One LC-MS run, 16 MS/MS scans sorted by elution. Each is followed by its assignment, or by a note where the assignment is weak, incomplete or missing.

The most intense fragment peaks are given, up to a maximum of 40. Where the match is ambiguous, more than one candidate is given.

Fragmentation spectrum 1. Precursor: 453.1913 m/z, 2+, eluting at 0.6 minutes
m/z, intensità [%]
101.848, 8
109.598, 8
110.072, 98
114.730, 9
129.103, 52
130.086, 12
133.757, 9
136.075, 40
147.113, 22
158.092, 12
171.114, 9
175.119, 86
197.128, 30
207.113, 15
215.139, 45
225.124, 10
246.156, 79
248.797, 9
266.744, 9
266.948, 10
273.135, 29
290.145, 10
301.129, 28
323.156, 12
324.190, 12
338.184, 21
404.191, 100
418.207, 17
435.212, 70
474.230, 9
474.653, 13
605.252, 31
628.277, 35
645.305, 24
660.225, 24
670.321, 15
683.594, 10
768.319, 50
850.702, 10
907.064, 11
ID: HYEDDAR - 55% / another sequence or form - 45%
Fragment assignments:
110.07  H immonium
175.12  y1
246.16  y2
768.32  y6
136.08  Y immonium
605.25  y5
273.14  a2
301.13  b2
660.23  b5
158.09  y1-NH3

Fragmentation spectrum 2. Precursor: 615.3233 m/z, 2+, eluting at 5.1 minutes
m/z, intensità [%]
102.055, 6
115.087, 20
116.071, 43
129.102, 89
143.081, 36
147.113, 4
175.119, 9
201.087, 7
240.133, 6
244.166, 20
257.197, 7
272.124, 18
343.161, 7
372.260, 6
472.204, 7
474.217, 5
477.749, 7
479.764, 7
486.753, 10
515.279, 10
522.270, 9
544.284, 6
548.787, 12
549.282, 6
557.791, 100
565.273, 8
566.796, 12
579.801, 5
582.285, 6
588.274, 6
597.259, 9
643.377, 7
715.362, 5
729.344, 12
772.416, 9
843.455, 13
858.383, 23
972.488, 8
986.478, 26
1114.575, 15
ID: AAEAEKEEKKP - 99%
Precursor mass error: +1.7 ppm; Bond coverage: 9 of 10; Taxon: Marchantia polymorpha
Fragment assignments:
557.79  b10++
116.07  y1
143.08  b2
986.48  b9
858.38  b8
244.17  y2
115.09  a2
272.12  b3
1114.58  b10
548.79  b10-H2O++
729.34  b7
515.28  int KEEK
479.76  y8++
201.09  int AE
257.20  int KK
343.16  b4
472.20  b5
582.29  b6-H2O
372.26  y3
102.06  E immonium
549.28  b10-NH3++
544.28  y9++
579.80  y10++

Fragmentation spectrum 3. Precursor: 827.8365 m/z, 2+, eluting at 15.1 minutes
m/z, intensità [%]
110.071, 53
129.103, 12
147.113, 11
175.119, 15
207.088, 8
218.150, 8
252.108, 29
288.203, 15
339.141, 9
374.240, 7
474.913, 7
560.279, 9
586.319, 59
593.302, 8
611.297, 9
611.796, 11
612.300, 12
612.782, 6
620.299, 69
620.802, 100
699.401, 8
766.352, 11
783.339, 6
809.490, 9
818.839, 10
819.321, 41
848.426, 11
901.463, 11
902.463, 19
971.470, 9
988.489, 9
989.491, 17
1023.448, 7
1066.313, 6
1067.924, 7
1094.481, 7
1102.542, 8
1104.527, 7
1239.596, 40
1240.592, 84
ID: unassigned

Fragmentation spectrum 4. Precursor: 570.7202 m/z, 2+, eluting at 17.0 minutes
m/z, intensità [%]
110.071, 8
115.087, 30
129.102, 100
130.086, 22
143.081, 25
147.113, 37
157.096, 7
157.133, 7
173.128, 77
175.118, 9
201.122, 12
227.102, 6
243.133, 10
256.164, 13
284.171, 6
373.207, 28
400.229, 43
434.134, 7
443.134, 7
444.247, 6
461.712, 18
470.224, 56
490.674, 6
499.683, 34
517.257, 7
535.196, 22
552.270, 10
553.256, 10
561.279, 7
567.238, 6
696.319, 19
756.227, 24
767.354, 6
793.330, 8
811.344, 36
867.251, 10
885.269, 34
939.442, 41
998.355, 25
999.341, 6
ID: no peptide assigned

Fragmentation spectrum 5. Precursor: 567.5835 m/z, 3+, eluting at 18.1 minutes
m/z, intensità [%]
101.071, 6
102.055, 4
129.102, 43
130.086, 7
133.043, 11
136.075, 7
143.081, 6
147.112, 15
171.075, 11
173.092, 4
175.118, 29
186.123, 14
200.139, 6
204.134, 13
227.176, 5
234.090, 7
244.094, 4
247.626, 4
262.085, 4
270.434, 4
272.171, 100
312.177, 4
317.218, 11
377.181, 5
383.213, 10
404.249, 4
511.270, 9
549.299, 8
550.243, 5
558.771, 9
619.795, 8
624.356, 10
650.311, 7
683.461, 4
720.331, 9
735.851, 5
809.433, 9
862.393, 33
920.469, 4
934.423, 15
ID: C[Carbamidomethyl]TSNGEDQGQLQAHR - 98%
Precursor mass error: -2.7 ppm; Bond coverage: 8 of 14
Fragment assignments:
175.12  y1
133.04  a1
624.36  y5
383.21  y3
809.43  y7
511.27  y4
720.33  y13++
619.80  y11++
234.09  a2
101.07  Q immonium
102.06  E immonium
247.63  y4-NH3++
920.47  y8-NH3
262.09  b2
312.18  y2

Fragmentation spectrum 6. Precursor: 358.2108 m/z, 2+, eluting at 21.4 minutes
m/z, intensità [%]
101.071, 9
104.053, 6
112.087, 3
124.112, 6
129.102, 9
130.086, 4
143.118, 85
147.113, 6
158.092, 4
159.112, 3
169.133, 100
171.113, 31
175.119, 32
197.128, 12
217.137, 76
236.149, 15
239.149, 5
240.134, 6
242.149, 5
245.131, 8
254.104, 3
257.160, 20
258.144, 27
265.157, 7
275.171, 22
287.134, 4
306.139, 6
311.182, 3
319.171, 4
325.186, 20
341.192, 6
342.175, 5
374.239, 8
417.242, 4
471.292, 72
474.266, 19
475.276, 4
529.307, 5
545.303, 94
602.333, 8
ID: AVAGLER - 45% / another sequence or form - 55%
Fragment assignments:
545.30  y5
143.12  a2
175.12  y1
171.11  b2
474.27  y4
242.15  b3
287.13  y2-NH3
158.09  y1-NH3
417.24  y3
112.09  R-NH3 immonium

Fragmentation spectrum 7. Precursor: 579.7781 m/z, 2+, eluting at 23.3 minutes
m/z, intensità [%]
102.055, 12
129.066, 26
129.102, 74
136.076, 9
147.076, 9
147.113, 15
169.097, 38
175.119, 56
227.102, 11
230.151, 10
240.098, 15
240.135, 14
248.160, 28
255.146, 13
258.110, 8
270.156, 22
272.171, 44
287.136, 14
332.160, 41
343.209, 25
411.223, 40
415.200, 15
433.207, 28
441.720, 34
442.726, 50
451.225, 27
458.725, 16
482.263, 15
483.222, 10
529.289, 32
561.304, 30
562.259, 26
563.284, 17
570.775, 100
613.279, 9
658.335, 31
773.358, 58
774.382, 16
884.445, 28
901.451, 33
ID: EQKDEWAPR - 98%
Precursor mass error: -4.2 ppm; Bond coverage: 7 of 8
Fragment assignments:
570.78  precursor-H2O++
773.36  y6
175.12  y1
272.17  y2
169.10  int AP
901.45  y7
529.29  y4
658.34  y5
451.23  y7++
343.21  y3
240.10  b2-H2O
255.15  y2-NH3
102.06  a1
483.22  b4-H2O
258.11  b2

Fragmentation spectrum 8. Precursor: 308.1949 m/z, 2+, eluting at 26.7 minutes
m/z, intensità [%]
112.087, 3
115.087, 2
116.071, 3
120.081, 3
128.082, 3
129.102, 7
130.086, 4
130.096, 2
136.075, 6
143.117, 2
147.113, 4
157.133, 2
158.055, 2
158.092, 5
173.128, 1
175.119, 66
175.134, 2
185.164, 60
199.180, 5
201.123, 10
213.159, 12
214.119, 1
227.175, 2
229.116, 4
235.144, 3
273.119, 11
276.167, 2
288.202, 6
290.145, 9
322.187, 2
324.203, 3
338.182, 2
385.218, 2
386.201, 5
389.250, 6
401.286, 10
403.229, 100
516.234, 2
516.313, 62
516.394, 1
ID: unassigned

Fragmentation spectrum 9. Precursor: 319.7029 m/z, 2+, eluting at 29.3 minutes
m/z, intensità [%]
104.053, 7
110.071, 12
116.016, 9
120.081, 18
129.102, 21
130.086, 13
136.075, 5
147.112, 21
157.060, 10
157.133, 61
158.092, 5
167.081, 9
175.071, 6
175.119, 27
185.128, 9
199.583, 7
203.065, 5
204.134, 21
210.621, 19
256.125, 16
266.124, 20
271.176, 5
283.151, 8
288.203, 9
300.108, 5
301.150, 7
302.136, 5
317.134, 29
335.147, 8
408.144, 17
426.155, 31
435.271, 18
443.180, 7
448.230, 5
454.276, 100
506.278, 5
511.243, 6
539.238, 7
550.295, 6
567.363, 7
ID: no reliable match

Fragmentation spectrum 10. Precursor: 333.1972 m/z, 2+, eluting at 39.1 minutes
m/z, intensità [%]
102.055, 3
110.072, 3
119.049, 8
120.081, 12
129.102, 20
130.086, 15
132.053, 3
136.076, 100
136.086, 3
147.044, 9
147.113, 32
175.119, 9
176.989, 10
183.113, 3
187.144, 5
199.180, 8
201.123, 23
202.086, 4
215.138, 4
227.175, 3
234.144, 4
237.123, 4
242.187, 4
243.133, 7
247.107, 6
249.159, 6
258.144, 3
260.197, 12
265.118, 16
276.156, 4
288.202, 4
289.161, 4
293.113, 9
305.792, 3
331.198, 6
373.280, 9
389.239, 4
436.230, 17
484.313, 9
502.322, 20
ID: not identified

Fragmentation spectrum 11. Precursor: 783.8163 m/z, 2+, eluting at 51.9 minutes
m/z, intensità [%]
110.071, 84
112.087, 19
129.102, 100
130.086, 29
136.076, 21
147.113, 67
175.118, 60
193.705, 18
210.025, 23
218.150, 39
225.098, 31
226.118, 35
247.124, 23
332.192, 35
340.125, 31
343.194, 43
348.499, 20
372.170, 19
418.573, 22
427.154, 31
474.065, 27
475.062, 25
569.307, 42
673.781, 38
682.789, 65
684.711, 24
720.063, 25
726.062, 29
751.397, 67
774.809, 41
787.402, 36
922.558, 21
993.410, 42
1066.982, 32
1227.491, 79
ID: DSHSFEC[Carbamidomethyl]DAWNAK - 95%
Precursor mass error: -1.6 ppm; Bond coverage: 7 of 12
Fragment assignments:
129.10  y1-H2O
110.07  H immonium
147.11  y1
682.79  y11++
993.41  y8
774.81  precursor-H2O++
218.15  y2
673.78  y11-H2O++
332.19  y3
427.15  b4
340.13  b3
225.10  int SH
130.09  y1-NH3

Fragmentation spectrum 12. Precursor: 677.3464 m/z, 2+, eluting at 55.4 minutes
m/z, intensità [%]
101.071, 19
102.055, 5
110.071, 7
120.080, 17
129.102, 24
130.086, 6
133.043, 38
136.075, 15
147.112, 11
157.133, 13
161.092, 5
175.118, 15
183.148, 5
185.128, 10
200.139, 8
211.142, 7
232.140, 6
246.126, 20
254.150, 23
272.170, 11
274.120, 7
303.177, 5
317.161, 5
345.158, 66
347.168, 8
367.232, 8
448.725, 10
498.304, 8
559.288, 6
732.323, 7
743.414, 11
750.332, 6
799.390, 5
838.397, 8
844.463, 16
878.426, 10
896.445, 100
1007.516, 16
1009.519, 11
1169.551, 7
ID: ALC[Carbamidomethyl]IPGEDHTLK - 95%
Precursor mass error: +1.8 ppm; Bond coverage: 6 of 11
Fragment assignments:
896.45  y8
345.16  b3
133.04  C(cam) immonium
129.10  y1-H2O
246.13  int LC[Carbamidomethyl]-CO
157.13  a2
147.11  y1
1009.52  y9
185.13  b2
448.73  y8++
878.43  y8-H2O
498.30  y4
110.07  H immonium
1169.55  y10
274.12  int LC[Carbamidomethyl]
211.14  int IP
130.09  y1-NH3
317.16  a3
183.15  int IP-CO
799.39  y7
102.06  E immonium

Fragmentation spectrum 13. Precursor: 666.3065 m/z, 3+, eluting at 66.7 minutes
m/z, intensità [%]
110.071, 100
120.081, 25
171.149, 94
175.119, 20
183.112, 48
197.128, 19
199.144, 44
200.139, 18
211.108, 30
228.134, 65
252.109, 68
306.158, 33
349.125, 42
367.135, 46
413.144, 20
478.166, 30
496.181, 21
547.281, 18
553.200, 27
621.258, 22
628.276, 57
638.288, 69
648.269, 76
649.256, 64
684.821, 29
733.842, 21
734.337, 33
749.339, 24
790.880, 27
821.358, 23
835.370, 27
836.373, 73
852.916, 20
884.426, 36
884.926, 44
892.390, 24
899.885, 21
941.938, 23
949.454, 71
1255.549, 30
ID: VVEWDLPEHASGQQDMR - 90%
Precursor mass error: -6.6 ppm; Bond coverage: 8 of 16
Fragment assignments:
110.07  H immonium
171.15  a2
628.28  y11++
199.14  b2
306.16  y2
1255.55  y11
684.82  y12++
835.37  y14++
892.39  y8
821.36  y7
899.89  y15++
175.12  y1
Likely also present: LNSTLEM[Oxidation]QILSSDDREK (3+, m/z 665.66): b2 228.13, y4 547.28, y6 749.34, y7 836.37, y8 949.45

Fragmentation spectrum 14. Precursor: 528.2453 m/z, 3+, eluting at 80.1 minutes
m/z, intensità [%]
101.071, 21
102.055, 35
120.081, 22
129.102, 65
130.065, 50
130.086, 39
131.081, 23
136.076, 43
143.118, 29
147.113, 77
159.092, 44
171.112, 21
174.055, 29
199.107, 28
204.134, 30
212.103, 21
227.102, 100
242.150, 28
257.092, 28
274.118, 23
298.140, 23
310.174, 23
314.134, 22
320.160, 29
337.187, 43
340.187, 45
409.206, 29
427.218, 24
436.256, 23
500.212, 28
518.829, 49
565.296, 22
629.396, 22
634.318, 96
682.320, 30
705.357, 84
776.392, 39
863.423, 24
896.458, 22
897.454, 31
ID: no confident match

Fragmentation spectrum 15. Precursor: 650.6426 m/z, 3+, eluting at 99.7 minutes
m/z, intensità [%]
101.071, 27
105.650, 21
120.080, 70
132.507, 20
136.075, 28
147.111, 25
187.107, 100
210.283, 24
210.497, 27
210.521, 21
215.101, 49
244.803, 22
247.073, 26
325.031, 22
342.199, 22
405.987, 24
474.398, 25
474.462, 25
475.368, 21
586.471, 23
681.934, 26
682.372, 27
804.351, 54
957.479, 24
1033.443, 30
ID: unassigned

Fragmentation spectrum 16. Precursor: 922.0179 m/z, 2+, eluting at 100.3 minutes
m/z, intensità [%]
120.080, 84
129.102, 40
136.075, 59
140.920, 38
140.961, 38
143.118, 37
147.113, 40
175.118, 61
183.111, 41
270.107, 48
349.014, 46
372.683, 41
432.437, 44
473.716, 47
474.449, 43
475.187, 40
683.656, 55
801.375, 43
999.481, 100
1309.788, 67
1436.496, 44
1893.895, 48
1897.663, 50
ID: unknown

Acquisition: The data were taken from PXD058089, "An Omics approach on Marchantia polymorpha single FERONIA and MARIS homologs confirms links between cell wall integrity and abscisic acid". The analysed material came from Marchantia polymorpha. Sample conditions: run type: fraction series; material: thallus with rhizoids; pooled conditions: Tak-1, Tak-2, Mpfer-1, Mpmri-1; extract: strong cation exchange fractionation; fraction: SCX fraction 7. Digest: trypsin. Mass spectrometer: Q Exactive Plus. Fragmentation method: HCD.